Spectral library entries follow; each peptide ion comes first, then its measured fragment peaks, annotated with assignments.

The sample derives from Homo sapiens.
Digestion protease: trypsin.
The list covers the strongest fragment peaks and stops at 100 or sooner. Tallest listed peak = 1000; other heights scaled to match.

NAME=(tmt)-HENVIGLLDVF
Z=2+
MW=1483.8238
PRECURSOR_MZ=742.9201
1220.686 = 100 "b9" / 992.568 = 186 "b7" / 964.568 = 67 / 879.490 = 707 "b6" / 879.333 = 26 /
822.466 = 343 "b5" / 794.469 = 39 "a5" / 753.549 = 19 / 709.384 = 1000 "b4" / 691.376 = 28 "b4-H2O" /
681.388 = 418 "a4" / 610.314 = 670 "b3" / 582.321 = 20 "a3" / 496.273 = 168 "b2" / 461.992 = 18 /
440.247 = 142 "b6²⁺" / 399.225 = 86 "internal GLLD" / 367.229 = 195 "b1" / 355.193 = 164 / 341.198 = 188 /
332.686 = 18 / 322.644 = 19 / 305.660 = 277 / 284.198 = 118 "internal IGL" / 265.154 = 77 "y2" /
230.170 = 119 "cleaved tag" / 229.118 = 82 "internal LD" / 224.824 = 26 / 199.181 = 34 / 187.107 = 229 /
171.112 = 210 "internal IG" / 166.086 = 106 "y1" / 166.074 = 19 / 159.539 = 18 / 143.118 = 211 "internal IG-CO" /
120.081 = 101 "immonium F"
ID confidence: high, 99%

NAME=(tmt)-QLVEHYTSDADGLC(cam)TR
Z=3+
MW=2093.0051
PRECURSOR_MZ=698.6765
1989.537 = 33 / 1258.541 = 38 "y11" / 1241.670 = 60 / 1238.661 = 54 / 1095.483 = 95 /
994.418 = 48 "y9" / 907.413 = 35 / 836.479 = 38 "b5" / 824.048 = 29 / 811.443 = 37 /
808.474 = 30 / 792.370 = 138 "y7" / 672.432 = 34 / 606.301 = 314 "y5" / 588.331 = 37 /
586.335 = 51 / 570.380 = 250 "b3" / 542.393 = 39 / 471.312 = 259 "b2" / 443.313 = 41 "a2" /
419.168 = 34 "y3-NH3" / 418.744 = 43 "b5²⁺" / 376.275 = 49 / 360.219 = 39 / 358.228 = 168 "b1" /
315.440 = 26 / 309.473 = 26 / 301.132 = 37 "internal HY" / 287.449 = 26 / 230.170 = 267 "cleaved tag" /
193.617 = 24 / 175.119 = 127 "y1" / 174.666 = 30 / 158.092 = 28 "y1-NH3" / 149.007 = 27 /
136.076 = 241 "immonium Y" / 133.043 = 44 "immonium C(cam)" / 110.072 = 1000 "immonium H" / 102.054 = 30 "immonium E" / 101.734 = 24
ID confidence: high, 99%